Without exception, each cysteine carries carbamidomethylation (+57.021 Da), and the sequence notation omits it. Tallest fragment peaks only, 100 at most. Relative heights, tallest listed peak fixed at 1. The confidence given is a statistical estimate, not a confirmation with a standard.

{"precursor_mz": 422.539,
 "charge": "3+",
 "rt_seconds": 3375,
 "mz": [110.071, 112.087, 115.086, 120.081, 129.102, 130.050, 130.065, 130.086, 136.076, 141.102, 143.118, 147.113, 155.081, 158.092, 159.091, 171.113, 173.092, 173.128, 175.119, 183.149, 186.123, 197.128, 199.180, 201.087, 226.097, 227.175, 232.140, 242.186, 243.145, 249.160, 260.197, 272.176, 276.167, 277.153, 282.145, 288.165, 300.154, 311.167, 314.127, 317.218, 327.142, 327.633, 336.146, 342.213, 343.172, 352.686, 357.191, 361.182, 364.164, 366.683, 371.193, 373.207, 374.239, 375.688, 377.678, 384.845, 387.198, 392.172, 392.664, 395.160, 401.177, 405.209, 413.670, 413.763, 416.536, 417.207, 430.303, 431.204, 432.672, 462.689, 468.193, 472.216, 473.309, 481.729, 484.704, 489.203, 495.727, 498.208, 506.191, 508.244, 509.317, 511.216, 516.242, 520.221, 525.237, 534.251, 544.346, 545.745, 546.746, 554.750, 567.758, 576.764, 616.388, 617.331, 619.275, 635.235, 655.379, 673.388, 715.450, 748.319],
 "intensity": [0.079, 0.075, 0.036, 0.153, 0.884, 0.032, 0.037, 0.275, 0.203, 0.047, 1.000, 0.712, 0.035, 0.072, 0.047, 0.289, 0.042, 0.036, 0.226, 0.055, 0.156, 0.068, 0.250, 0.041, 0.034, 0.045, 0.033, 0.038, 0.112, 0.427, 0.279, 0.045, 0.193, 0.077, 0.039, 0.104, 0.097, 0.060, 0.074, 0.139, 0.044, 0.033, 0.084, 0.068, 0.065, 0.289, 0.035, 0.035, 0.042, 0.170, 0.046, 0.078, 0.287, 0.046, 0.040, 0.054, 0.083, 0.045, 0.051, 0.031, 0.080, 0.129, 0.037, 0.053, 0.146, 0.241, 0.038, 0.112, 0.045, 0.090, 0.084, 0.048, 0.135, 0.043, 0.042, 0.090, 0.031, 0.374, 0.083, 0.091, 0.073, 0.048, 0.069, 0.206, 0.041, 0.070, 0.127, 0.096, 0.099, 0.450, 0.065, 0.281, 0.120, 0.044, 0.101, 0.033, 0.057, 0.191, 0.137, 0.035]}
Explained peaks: 175.119 = y(1) +R, 276.167 = y(2) +T, 405.209 = y(3) +E, 534.251 = y(4) +E, 484.704 = y(8) 2+, 520.221 = y(9) 2+ +A, 576.764 = y(10) 2+ +I, 384.845 = y(10) 3+, 227.175 = b(2) +LI, 158.092 = y(1)-NH3, 387.198 = y(3)-H2O, 516.242 = y(4)-H2O, 511.216 = y(9)-H2O 2+, 567.758 = y(10)-H2O 2+, 199.180 = a(2), 416.536 = precursor-H2O 3+, 112.087 = R-NH3 immonium
Best hit: LIAPVAEEETR + a calcium ion in place of two protons (+37.947 Da) (site open)
Confidence: 90%
Alternatives: nothing close
Protein: L-lactate dehydrogenase B chain (LDHB, Q5E9B1) | Position in protein: 8-18 | Observed mass: 1264.595 Da

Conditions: Sample species: Bos taurus. Sample conditions: material: rod outer segment membranes. Protease for the digest: trypsin. Setup: Orbitrap Exploris 480, HCD.